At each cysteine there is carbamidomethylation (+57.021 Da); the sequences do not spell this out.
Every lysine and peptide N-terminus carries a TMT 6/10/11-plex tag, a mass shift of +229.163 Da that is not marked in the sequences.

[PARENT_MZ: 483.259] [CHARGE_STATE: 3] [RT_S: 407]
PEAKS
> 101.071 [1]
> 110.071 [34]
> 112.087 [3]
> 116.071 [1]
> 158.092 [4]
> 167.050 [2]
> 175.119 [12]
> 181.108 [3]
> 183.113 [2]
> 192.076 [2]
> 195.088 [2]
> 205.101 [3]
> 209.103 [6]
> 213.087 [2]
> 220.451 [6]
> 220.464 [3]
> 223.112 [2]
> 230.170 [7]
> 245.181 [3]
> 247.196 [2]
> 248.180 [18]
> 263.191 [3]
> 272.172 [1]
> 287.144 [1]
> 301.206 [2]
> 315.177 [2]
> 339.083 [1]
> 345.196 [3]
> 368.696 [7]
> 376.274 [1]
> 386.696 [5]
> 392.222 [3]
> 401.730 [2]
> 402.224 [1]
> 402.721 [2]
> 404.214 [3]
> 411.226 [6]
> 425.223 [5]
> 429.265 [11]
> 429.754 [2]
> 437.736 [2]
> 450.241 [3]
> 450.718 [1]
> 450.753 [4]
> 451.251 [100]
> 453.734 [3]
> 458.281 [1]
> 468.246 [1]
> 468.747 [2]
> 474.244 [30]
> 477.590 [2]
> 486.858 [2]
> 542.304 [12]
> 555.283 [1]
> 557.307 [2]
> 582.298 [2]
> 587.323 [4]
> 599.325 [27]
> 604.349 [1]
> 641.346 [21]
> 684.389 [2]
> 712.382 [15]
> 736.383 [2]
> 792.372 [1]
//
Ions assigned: imm. H at 110.07, y6 at 599.33, b4 at 641.35, b5 at 712.38, y1 at 175.12, y5 at 542.30, b2 at 429.27, intact tag at 230.17, y7 2+ at 368.70, b6 2+ at 425.22, y1-NH3 at 158.09, y8 2+ at 404.21, imm. R-NH3 at 112.09, b7 2+ at 453.73, y7 at 736.38, a5 at 684.39, b1 at 301.21, y6-NH3 at 582.30, imm. Q at 101.07
Candidate sequences:
* AQPDAHGPAQAR 99%
Modifications: only the fixed ones | Formula: C58[13C]4H99N20[15N]O19 | Share of listed intensity explained: 41% | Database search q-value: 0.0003 | Source protein: Uncharacterized protein (E8L03_15540, A0ABX6NJ69) | Residues: 28-39 | Measured neutral mass: 1446.755 Da | Stretches of unproven order: P3-D4, P8-A11

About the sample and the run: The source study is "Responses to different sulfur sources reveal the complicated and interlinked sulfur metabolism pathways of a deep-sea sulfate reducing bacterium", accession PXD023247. The biological source of the sample is Oceanidesulfovibrio marinus. Conditions of this sample: run type: fraction series; strain: CS1; material: cells. Digestion: trypsin. Instrument: Q Exactive Plus, HCD.